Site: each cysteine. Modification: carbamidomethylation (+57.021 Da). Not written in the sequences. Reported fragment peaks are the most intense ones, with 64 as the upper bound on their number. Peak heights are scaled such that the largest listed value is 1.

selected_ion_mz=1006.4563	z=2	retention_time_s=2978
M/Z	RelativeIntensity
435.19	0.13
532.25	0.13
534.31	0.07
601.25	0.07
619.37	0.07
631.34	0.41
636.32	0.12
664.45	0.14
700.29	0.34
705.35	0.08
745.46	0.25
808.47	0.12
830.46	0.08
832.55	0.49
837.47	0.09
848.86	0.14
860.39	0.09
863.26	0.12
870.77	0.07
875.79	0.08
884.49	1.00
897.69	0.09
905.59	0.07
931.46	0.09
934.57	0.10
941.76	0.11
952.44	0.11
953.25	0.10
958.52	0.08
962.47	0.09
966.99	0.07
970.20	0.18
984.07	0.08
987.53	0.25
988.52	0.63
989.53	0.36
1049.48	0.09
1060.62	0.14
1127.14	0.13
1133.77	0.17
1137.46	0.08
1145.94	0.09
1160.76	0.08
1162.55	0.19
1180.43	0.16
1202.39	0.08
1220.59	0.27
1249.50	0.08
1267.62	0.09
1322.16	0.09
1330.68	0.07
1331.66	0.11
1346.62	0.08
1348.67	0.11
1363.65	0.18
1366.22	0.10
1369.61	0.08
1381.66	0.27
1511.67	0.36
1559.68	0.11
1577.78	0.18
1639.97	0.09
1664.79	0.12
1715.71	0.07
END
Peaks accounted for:
  435.19 y4
  534.31 y5
  631.34 y6
  745.46 y7
  832.55 y8
  931.46 y9
  1060.62 y10
  1220.59 y11
  1348.67 y12
  1511.67 y13
  1639.97 y14
  884.49 y16^2
  664.45 b6
  952.44 b8
  1180.43 b10
  1267.62 b11
  1381.66 b12
  1577.78 b14
  1664.79 b15
  1330.68 y12-H2O
  1331.66 y12-NH3
  934.57 b8-H2O
  1162.55 b10-H2O
  1249.50 b11-H2O
  1363.65 b12-H2O
  1559.68 b14-H2O
  636.32 a6
Top candidate: EDAGKYQCEVSNPVSSNK (very high, 99%)
Backbone bonds with an ion: 13 of 17; Protein match: CEA cell adhesion molecule 1 (CEACAM1, A0A8P0NP57); Location: 385-402; Measured neutral mass: 2010.898 Da

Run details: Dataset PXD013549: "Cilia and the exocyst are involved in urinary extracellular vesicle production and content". The analysed material came from Canis lupus familiaris. Sample conditions: strain: MDCK; material: extracellular vesicles from conditioned medium; medium: MEM with 5% exosome-depleted FBS; extract: ultracentrifugation pellet, tryptic digest. Enzyme used for proteolysis: trypsin. Instrument = LTQ Orbitrap Elite. Expect fragment mass errors of up to 0.5 m/z.